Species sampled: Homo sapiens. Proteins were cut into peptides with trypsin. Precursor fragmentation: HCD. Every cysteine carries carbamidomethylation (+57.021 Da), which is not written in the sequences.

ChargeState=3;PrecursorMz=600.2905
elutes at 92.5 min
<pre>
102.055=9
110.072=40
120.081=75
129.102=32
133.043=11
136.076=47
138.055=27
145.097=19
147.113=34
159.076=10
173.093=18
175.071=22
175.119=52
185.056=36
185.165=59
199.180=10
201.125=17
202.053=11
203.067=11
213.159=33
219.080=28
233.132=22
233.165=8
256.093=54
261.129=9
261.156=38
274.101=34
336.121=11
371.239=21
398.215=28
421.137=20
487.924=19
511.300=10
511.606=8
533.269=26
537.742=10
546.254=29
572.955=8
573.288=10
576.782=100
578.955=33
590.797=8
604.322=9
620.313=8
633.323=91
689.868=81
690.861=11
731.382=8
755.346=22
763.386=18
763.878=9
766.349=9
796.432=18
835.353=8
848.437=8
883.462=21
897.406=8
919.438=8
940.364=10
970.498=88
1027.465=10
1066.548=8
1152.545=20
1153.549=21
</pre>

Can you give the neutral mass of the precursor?
Taking the proton mass 1.00728 off the m/z and then multiplying by 3 gives 1797.850 Da.

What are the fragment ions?
imm H 110.07
y(1)-H2O 129.10
imm C(cam) 133.04
y(1) 147.11
internal SA 159.08
a(2) 175.07
b(2)-H2O 185.06
internal LS 201.13
b(2) 203.07
internal AM(ox) 219.08
internal M(ox)L-CO 233.13
b(3)-H2O 256.09
internal M(ox)L 261.13
y(2) 261.16
b(3) 274.10
y(3) 398.22
b(4) 421.14
y(4) 511.30
y(9)++ 533.27
y(10)++ 576.78
prec-CH4SO+++ 578.96
y(11)++ 633.32
y(12)++ 689.87
y(13)-CH4SO++ 731.38
y(13)++ 763.39
y(10) 1152.55
y(10) 13C 1153.55

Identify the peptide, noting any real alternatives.
- DSAM(ox)LLSGCSHLLHNK | 0.99